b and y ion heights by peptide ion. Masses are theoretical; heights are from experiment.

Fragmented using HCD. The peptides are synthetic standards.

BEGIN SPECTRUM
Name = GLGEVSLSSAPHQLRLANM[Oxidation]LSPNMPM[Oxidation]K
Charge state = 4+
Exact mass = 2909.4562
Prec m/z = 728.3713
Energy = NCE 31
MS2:
147.113: 43 y1
171.113: 100 b2
228.134: 61 b3
294.148: 17 y2
357.177: 52 b4
391.201: 72 y3
456.245: 9 b5
522.241: 7 y4
670.674: 33 y17^3
694.353: 6 y18^3
723.364: 34 y19^3
733.337: 40 y6
743.393: 11 b8
752.375: 45 y20^3
790.069: 32 y21^3
819.080: 85 y22^3
830.425: 54 b9
852.103: 33 y23^3
888.452: 24 y15^2
914.124: 37 y25^3
933.453: 20 y8
956.981: 19 y16^2
1005.508: 83 y17^2
1084.542: 22 y19^2
1128.058: 43 y20^2
END SPECTRUM

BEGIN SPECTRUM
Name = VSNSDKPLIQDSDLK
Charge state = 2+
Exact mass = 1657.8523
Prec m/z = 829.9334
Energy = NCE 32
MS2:
147.113: 20 y1
187.108: 8 b2
260.197: 36 y2
301.151: 4 b3
375.224: 5 y3
388.183: 6 b4
462.256: 19 y4
503.210: 15 b5
514.785: 2 y9^2
577.283: 13 y5
578.832: 5 y10^2
599.309: 1 b11^2
631.305: 8 b6
636.346: 2 y11^2
679.862: 5 y12^2
700.339: 2 b13^2
705.341: 18 y6
736.883: 9 y13^2
780.399: 22 y14^2
818.425: 14 y7
841.441: 6 b8
931.509: 6 y8
954.525: 10 b9
1028.562: 100 y9
1082.584: 3 b10
1156.657: 13 y10
1197.611: 6 b11
1271.684: 7 y11
1358.716: 5 y12
1399.670: 13 b13
1472.759: 2 y13
1512.754: 3 b14
1559.791: 1 y14
END SPECTRUM

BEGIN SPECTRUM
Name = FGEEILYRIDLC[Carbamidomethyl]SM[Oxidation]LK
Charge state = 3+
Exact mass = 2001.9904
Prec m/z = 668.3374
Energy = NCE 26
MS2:
147.113: 2 y1
205.097: 30 b2
260.197: 1 y2
334.140: 20 b3
463.182: 16 b4
494.264: 2 y4
504.761: 2 b8^2
576.299: 16 y9^2
618.817: 1 b10^2
654.295: 5 y5
657.831: 43 y10^2
689.350: 4 b6
714.373: 85 y11^2
767.379: 8 y6
770.915: 61 y12^2
835.436: 60 y13^2
882.406: 6 y7
899.958: 52 y14^2
928.468: 100 y15^2
995.490: 2 y8
END SPECTRUM

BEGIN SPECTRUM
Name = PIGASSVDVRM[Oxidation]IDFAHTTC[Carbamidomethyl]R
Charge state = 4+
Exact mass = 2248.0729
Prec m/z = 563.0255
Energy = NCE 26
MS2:
175.119: 1 y1
211.144: 16 b2
268.166: 3 b3
337.656: 8 y5^2
339.203: 2 b4
373.174: 2 y6^2
426.235: 1 b5
436.197: 3 y3
446.708: 10 y7^2
508.247: 37 y12^3
513.267: 1 b6
537.245: 10 y4
571.619: 2 b16^3
605.302: 1 b17^3
608.622: 3 y15^3
634.282: 1 y10^2
637.633: 9 y16^3
661.312: 5 y17^3
674.304: 17 y5
679.343: 7 b13^2
680.319: 100 y18^3
712.332: 4 y11^2
718.014: 19 y19^3
727.362: 11 b8
745.341: 2 y6
752.877: 2 b14^2
761.866: 3 y12^2
788.395: 3 b15^2
819.380: 4 y13^2
868.914: 2 y14^2
892.409: 1 y7
912.430: 2 y15^2
955.946: 4 y16^2
991.465: 1 y17^2
1019.975: 2 y18^2
END SPECTRUM

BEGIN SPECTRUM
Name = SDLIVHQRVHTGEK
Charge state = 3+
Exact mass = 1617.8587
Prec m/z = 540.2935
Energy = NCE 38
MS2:
147.113: 27 y1
203.066: 47 b2
276.155: 7 y2
316.150: 61 b3
333.177: 25 y3
413.730: 2 y7^2
429.234: 9 b4
434.225: 41 y4
475.264: 2 b8^2
477.759: 17 y8^2
546.289: 90 y9^2
571.283: 14 y5
593.328: 2 b10^2
595.823: 100 y10^2
643.852: 11 b11^2
652.365: 53 y11^2
665.362: 1 b6
670.352: 5 y6
672.363: 1 b12^2
708.907: 26 y12^2
736.884: 2 b13^2
766.421: 7 y13^2
826.453: 14 y7
949.521: 1 b8
954.512: 26 y8
1048.590: 1 b9
1091.570: 19 y9
1190.639: 7 y10
END SPECTRUM

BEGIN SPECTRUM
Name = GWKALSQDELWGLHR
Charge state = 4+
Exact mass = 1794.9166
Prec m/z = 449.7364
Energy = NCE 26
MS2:
175.119: 19 y1
241.645: 11 y4^2
244.108: 23 b2
312.178: 24 y2
334.685: 20 y5^2
342.510: 6 y8^3
385.196: 7 y9^3
391.227: 19 y6^2
414.207: 9 y10^3
425.262: 13 y3
443.240: 28 b4
443.725: 6 b8^2
455.748: 14 y7^2
482.283: 100 y4
513.262: 70 y8^2
518.279: 28 y13^3
556.324: 23 b5
577.291: 9 y9^2
620.807: 9 y10^2
643.356: 16 b6
668.363: 67 y5
781.447: 15 y6
END SPECTRUM

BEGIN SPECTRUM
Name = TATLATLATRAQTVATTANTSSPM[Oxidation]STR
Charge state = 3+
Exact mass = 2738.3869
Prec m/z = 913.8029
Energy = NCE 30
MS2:
173.092: 34 b2
175.119: 43 y1
274.140: 48 b3
363.199: 8 y3
387.224: 20 b4
458.261: 12 b5
559.309: 12 b6
607.287: 59 y5
650.865: 44 b13^2
672.393: 7 b7
694.319: 55 y6
700.399: 11 b14^2
781.351: 100 y7
882.399: 69 y8
948.466: 10 y18^2
980.029: 21 b20^2
996.441: 91 y9
1000.579: 37 b10
1034.508: 54 y20^2
1067.479: 79 y10
1071.616: 35 b11
1091.050: 9 y21^2
1141.574: 55 y22^2
1177.092: 25 y23^2
1199.674: 45 b12
1233.635: 16 y24^2
1269.574: 42 y12
1300.722: 23 b13
1340.611: 22 y13
1399.790: 43 b14
1470.828: 30 b15
END SPECTRUM